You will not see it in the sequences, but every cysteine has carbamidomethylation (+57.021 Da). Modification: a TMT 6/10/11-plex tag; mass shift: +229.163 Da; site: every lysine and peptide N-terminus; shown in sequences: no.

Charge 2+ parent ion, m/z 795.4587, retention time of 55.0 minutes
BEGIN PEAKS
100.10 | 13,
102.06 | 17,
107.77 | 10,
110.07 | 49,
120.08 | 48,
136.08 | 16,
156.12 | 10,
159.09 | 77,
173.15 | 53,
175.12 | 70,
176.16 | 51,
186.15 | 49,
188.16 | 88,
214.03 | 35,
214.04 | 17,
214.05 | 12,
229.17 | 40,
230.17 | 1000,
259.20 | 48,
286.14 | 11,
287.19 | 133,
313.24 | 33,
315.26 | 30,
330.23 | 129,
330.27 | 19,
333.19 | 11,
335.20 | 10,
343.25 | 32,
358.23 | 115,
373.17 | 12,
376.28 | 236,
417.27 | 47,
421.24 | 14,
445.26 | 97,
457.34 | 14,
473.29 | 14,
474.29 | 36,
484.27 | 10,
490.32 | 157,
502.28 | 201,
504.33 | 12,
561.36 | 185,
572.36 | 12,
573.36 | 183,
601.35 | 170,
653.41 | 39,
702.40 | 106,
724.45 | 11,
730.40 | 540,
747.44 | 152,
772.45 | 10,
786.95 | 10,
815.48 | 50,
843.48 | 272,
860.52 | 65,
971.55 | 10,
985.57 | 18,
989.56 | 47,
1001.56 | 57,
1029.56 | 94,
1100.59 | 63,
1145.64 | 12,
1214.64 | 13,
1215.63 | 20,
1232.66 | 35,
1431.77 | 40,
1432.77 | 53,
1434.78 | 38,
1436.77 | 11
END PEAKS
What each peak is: 376.28 y1; 490.32 y2; 561.36 y3; 747.44 y4; 860.52 y5; 989.56 y6; 287.19 b1; 358.23 b2; 445.26 b3; 502.28 b4; 601.35 b5; 730.40 b6; 843.48 b7; 1029.56 b8; 1100.59 b9; 1214.64 b10; 473.29 y2-17; 971.55 y6-18; 484.27 b4-18; 259.20 a1; 330.23 a2; 417.27 a3; 474.29 a4; 573.36 a5; 702.40 a6; 815.48 a7; 1001.56 a8; 286.14 internal GVE; 373.17 internal SGVE; 102.06 imm. E; 159.09 imm. W; 230.17 tag ion
Match: GASGVELWANK - 0.99
Modifications: only the fixed ones
Formula: C66[13C]8H118N16[15N]2O20
Monoisotopic mass: 1588.8979 Da
Mass error: +3.1 ppm
Intensity explained: 81%
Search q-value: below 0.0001
Protein: Inositol polyphosphate 1-phosphatase (Inpp1, P49442)
Residues: 356-366
Measured neutral mass: 1588.903 Da
Order not fixed by the main ion series: none

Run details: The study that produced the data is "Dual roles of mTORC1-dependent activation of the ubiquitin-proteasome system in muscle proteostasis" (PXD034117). The sample under study is from Mus musculus. Sample details: material: skeletal muscle. Digestion enzyme: trypsin. Analysis was carried out on Q Exactive HF.